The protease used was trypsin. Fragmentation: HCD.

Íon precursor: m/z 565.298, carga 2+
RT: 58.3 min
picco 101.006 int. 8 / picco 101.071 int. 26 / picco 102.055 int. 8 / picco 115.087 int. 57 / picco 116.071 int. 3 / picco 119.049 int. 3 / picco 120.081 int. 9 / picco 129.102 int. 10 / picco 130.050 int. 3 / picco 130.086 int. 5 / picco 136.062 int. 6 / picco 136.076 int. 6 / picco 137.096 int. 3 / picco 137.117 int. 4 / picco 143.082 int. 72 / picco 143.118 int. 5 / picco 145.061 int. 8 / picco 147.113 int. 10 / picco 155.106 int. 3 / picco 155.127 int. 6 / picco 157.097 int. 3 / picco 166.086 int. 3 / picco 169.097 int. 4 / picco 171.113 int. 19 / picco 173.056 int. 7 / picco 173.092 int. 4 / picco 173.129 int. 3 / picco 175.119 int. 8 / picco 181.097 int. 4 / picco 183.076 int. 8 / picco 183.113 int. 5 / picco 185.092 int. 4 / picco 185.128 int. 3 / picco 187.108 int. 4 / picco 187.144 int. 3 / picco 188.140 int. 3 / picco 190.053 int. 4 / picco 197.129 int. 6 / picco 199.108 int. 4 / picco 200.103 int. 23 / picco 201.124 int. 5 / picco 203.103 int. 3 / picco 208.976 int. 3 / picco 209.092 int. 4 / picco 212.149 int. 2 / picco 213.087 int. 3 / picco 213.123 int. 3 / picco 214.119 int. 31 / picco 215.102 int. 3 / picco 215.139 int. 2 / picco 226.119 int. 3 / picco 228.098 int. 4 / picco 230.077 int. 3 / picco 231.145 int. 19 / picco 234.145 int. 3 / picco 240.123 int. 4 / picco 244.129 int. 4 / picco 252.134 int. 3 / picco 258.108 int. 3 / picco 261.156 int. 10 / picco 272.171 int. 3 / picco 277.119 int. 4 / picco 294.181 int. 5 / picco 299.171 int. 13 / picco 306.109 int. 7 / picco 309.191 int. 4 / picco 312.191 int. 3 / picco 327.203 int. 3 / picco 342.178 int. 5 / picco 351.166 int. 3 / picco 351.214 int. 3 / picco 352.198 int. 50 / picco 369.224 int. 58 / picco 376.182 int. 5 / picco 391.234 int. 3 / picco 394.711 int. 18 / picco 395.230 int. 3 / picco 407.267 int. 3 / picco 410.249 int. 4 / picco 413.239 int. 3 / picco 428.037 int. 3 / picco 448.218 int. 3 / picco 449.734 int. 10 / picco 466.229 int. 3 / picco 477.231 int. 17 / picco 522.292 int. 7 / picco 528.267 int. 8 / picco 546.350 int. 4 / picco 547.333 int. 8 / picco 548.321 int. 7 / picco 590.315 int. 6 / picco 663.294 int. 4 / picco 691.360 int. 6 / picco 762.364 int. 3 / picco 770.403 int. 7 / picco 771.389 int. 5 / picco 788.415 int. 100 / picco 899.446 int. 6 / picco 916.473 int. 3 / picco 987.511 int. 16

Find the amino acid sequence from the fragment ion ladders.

Precursor record: m/z 565.298 | charge 2+ | neutral mass 1128.581 Da.

y ladder as read from the C-terminus, with water plus a proton (19.018) as the base:
y1 147.113: +128.095 = K
y2 261.156: +114.043 = N
y3 376.182: +115.026 = D
y4 477.231: +101.049 = T
y5 590.315: +113.084 = L/I
y6 691.360: +101.045 = T
y7 788.415: +97.055 = P
y8 916.473: +128.058 = Q
y9 987.511: +71.038 = A
Intact peptide (MH+) less the final y ion: 142.08 = maybe A + A

We read the b series from the N-terminus, starting from a proton (1.007):
b 143.082: +142.075 = maybe A + A
b 214.119: +71.037 = A
b 342.178: +128.059 = Q

What the steps support is (142.075 Da)AQPTLTDNK; they leave the rest open. Read L as L or I.

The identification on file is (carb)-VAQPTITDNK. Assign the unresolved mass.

(carb)-V accounts for the 142.075 gap (calc. 142.074).
Peptide mass: 1128.578 Da (calculated).

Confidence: secure, 99%
Annotated peaks: 101.071 = Q immonium, 115.087 = a1, 129.102 = y1-H2O, 130.086 = y1-NH3, 143.082 = b1, 147.113 = y1, 171.113 = PT-CO internal, 181.097 = PT-H2O internal, 187.144 = TI-CO internal, 197.129 = TI-H2O internal, 199.108 = PT internal, 200.103 = AQ internal, 214.119 = b2, 215.139 = TI internal, 226.119 = QP internal, 230.077 = DN internal, 244.129 = y2-NH3, 261.156 = y2, 294.181 = PTI-H2O internal, 312.191 = PTI internal, 342.178 = b3, 376.182 = y3, 394.711 = y7^2, 413.239 = PTIT internal, 449.734 = y8-H2O^2, 477.231 = y4, 528.267 = PTITD internal, 590.315 = y5, 691.360 = y6, 770.403 = y7-H2O, 771.389 = y7-NH3, 788.415 = y7, 899.446 = y8-NH3, 916.473 = y8, 987.511 = y9